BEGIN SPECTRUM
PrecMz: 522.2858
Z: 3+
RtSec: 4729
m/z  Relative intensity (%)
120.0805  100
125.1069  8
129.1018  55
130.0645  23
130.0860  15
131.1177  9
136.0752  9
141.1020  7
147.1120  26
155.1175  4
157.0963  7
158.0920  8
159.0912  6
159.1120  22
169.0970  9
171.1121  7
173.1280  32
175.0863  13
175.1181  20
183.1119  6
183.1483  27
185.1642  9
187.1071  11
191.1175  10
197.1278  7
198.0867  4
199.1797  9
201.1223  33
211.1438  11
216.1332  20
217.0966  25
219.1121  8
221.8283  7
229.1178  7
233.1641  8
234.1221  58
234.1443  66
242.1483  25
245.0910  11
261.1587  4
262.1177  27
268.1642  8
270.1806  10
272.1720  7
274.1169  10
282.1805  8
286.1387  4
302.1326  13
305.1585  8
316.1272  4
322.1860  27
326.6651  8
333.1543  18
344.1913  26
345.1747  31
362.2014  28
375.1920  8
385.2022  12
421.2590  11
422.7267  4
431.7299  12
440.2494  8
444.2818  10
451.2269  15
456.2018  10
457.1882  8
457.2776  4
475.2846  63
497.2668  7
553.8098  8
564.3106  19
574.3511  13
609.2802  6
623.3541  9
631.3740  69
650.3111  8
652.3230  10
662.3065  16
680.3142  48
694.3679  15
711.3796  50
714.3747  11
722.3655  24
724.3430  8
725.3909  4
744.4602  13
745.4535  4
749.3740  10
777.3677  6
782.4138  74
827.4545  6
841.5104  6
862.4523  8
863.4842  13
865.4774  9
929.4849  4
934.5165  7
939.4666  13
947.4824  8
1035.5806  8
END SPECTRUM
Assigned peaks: [(147.1120, "y1 +K"), (234.1443, "y2 +S"), (362.2014, "y3 +Q"), (475.2846, "y4 +L"), (574.3511, "y5 +V"), (631.3740, "y6 +G"), (744.4602, "y7 +L"), (841.5104, "y8 +P"), (421.2590, "y8 2+"), (201.1223, "b2 +LS"), (724.3430, "b7"), (129.1018, "y1-H2O"), (130.0860, "y1-NH3"), (216.1332, "y2-H2O"), (344.1913, "y3-H2O"), (345.1747, "y3-NH3"), (457.2776, "y4-H2O"), (183.1119, "b2-H2O"), (282.1805, "b3-H2O"), (173.1280, "a2"), (268.1642, "internal PLG"), (270.1806, "internal LGV")]
Candidate: LSVDLTAPLGVLQSK, carrying an aluminium ion in place of three protons (+23.958 Da) at an undetermined site - 90%

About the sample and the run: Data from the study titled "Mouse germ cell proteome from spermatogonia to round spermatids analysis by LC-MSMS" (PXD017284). Species sampled: Mus musculus. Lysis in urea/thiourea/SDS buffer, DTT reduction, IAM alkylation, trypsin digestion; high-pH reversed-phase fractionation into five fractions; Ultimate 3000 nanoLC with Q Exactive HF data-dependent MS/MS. Sample details: material: male germ cells; fraction: fraction 5. Proteins were digested with trypsin. Instrument used: Q Exactive HF. Fragmentation used: HCD.